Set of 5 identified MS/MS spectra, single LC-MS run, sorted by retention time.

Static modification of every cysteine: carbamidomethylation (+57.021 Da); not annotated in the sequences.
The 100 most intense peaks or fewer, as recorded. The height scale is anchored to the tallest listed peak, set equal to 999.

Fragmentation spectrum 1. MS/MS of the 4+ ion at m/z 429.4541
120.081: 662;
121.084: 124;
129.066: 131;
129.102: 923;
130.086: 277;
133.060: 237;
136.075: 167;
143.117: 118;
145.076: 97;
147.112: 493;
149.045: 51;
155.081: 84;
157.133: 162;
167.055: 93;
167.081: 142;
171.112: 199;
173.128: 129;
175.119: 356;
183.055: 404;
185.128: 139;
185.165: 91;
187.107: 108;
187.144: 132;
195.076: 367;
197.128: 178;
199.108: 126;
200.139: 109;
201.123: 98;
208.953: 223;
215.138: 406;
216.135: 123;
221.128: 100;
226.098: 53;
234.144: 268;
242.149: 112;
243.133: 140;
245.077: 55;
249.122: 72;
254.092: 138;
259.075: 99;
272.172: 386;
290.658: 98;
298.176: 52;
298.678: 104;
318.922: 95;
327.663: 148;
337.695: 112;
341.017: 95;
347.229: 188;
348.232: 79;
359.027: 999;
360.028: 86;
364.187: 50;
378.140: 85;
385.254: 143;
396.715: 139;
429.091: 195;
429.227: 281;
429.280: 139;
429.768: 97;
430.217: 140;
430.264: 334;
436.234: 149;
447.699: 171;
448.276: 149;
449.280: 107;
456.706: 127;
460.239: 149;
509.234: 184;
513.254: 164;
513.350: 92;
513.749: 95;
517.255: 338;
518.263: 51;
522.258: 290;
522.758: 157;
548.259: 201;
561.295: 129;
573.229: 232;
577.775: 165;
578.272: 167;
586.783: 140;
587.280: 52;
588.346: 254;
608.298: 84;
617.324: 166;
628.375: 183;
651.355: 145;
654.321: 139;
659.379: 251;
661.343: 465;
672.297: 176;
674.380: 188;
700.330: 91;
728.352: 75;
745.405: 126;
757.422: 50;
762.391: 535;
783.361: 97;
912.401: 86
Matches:
- EM[+15.9949]AKDVIEEHGPSEK, 98%
Formula: C71H115N19O28S; Share of listed intensity explained: 20%; Precursor neutral mass: 1713.787 Da
Fragment assignments: 129.102 is y1-H2O; 130.086 is y1-NH3; 147.112 is y1; 259.075 is b2-H2O; 327.663 is y6 2+; 447.699 is y8-H2O 2+; 456.706 is y8 2+; 460.239 is y4; 513.254 is y9 2+; 517.255 is y5; 518.263 is y5 isotope; 573.229 is b5-H2O; 654.321 is y6; 672.297 is b6-H2O; 783.361 is y7; 912.401 is y8

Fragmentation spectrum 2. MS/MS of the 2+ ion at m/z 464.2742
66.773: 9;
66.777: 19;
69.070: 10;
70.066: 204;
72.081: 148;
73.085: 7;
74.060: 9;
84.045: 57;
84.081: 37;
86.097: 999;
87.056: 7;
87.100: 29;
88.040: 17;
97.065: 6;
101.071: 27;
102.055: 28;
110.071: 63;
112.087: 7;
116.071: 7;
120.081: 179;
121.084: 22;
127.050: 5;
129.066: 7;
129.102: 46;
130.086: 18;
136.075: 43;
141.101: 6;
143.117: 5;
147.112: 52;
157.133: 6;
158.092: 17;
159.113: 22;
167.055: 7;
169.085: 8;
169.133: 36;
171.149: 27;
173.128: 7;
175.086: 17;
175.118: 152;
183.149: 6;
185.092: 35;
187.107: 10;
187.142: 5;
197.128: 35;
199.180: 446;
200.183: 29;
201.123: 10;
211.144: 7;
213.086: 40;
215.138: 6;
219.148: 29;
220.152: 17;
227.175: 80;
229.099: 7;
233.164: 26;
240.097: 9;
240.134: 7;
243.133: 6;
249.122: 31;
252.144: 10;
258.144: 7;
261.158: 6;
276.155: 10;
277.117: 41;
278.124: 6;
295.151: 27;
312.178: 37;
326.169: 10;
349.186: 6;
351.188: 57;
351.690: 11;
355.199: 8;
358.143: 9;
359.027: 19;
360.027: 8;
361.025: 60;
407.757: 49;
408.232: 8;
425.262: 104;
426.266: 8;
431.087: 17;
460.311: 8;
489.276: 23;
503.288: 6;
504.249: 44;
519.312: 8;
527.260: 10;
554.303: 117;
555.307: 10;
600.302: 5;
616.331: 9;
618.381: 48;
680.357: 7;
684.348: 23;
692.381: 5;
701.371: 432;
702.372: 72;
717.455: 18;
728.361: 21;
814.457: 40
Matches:
- LIFEIHR, 99%
Formula: C44H70N12O10; Share of listed intensity explained: 69%; Precursor neutral mass: 926.534 Da
Fragment assignments: 84.045 is imm E-H2O; 86.097 is imm L/I; 87.100 is imm L/I isotope; 102.055 is imm E; 110.071 is imm H; 112.087 is imm R-NH3; 120.081 is imm F; 121.084 is imm F isotope; 158.092 is y1-NH3; 175.118 is y1; 199.180 is a2; 200.183 is a2 isotope; 215.138 is int EI-CO; 227.175 is b2; 233.164 is int IF-CO; 243.133 is int EI; 249.122 is int FE-CO; 261.158 is int IF; 277.117 is int FE; 295.151 is y2-NH3; 312.178 is y2; 351.188 is y5 2+; 351.690 is y5 2+ isotope; 408.232 is y3-NH3; 425.262 is y3; 426.266 is y3 isotope; 503.288 is b4; 527.260 is int FEIH; 554.303 is y4; 555.307 is y4 isotope; 684.348 is y5-NH3; 701.371 is y5; 702.372 is y5 isotope; 814.457 is y6

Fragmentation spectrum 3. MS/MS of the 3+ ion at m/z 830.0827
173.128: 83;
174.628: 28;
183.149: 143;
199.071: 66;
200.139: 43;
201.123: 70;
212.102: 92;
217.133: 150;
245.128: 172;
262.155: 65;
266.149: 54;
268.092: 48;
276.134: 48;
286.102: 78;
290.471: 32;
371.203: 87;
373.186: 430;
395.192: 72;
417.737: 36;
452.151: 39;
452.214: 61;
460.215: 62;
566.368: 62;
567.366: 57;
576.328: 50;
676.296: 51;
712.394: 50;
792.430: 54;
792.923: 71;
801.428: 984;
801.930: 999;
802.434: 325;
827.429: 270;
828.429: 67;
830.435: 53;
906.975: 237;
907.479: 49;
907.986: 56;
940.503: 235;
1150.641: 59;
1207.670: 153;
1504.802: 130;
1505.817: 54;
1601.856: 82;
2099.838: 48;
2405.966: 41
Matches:
- DTSPFQPNPPAEGPIIDVLEHSK, 90%
Formula: C111H170N28O37; Share of listed intensity explained: 86%; Precursor neutral mass: 2487.226 Da
Fragment assignments: 199.071 is b2-H2O; 212.102 is int PN; 217.133 is int PF-CO; 245.128 is int PF; 266.149 is int PPA; 276.134 is int FQ; 286.102 is b3-H2O; 371.203 is y3; 373.186 is int PFQ; 395.192 is int PPAE; 452.214 is int PPAEG; 460.215 is int SPFQ; 676.296 is b6; 712.394 is y6; 792.430 is y15-H2O 2+; 792.923 is y15-NH3 2+; 801.428 is y15 2+; 801.930 is y15 2+ isotope; 802.434 is y15 2+ 2nd isotope; 827.429 is y7; 828.429 is y7 isotope; 906.975 is y17 2+; 907.479 is y17 2+ isotope; 907.986 is y17 2+ 2nd isotope; 940.503 is y8; 1150.641 is y10; 1207.670 is y11; 1504.802 is y14; 1505.817 is y14 isotope; 1601.856 is y15

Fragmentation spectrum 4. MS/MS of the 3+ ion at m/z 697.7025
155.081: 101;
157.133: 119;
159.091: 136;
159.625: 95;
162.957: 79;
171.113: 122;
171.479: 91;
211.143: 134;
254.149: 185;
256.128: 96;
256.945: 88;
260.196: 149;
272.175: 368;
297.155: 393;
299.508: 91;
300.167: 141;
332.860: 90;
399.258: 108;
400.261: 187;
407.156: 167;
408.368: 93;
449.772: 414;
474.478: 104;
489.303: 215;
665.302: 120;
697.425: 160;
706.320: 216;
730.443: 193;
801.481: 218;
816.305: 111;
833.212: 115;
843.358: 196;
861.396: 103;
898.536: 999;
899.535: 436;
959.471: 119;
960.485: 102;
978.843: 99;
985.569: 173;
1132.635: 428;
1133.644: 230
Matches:
- LWYENPGVFSPAQLTQLK, 99%
Formula: C99H147N23O27; Share of listed intensity explained: 72%; Precursor neutral mass: 2090.086 Da
Fragment assignments: 155.081 is int PG; 159.091 is imm W; 254.149 is int PGV; 256.128 is int SPA; 260.196 is y2; 272.175 is a2; 297.155 is int PAQ; 300.167 is b2; 407.156 is int YEN; 449.772 is y8 2+; 489.303 is y4; 706.320 is b5; 730.443 is y6; 801.481 is y7; 843.358 is b7-NH3; 898.536 is y8; 899.535 is y8 isotope; 959.471 is b8; 985.569 is y9; 1132.635 is y10; 1133.644 is y10 isotope

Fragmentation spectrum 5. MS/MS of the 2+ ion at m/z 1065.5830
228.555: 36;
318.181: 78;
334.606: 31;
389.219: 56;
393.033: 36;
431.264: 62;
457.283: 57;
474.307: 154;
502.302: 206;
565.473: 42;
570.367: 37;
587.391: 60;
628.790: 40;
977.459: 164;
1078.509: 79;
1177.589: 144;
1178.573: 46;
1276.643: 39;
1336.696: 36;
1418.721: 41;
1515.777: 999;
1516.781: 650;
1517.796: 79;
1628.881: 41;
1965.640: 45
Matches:
- GFLLALPAAVVTPEAAAEAYR, 90%
Formula: C99H156N24O28; Share of listed intensity explained: 84%; Precursor neutral mass: 2129.151 Da
Fragment assignments: 318.181 is b3; 431.264 is b4; 474.307 is a5; 502.302 is b5; 977.459 is y9; 1078.509 is y10; 1177.589 is y11; 1276.643 is y12; 1418.721 is y14; 1515.777 is y15; 1516.781 is y15 isotope; 1517.796 is y15 2nd isotope; 1628.881 is y16

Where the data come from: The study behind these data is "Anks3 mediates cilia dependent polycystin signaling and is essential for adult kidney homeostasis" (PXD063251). Sampled organism(s): Mus musculus. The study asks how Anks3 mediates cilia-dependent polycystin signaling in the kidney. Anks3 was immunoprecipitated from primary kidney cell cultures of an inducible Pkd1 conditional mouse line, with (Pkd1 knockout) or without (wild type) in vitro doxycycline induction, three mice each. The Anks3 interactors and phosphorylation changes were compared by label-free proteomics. The digest was prepared with trypsin. Mass spectrometer: Q Exactive Plus.